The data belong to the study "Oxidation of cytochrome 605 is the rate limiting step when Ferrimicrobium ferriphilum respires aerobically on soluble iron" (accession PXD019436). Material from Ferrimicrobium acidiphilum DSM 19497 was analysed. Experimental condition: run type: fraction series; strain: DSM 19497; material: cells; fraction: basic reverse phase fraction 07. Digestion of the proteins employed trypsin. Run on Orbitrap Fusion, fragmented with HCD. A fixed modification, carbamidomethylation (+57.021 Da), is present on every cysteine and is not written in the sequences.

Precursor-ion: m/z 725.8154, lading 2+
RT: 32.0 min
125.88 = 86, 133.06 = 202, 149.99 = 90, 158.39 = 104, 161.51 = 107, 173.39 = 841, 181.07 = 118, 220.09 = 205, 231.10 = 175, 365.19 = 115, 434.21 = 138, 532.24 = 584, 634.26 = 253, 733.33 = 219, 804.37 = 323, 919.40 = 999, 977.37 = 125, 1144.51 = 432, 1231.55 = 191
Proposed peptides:
- SFHFDVADPGASSN: near certain
Modifications: none
Precursor mass error: +0.1 ppm
Backbone bonds with an ion: 7 of 13
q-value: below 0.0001
Protein's organism: Ferrimicrobium acidiphilum
Observed mass: 1449.616 Da
Termini: one end was not made by the enzyme
Order not fixed by the main ion series: S1-D5, P9-A11
Marked peaks:
133.06 → y1
220.09 → y2
532.24 → y6
634.26 → b5
733.33 → b6
804.37 → b7
919.40 → b8
1144.51 → b11
1231.55 → b12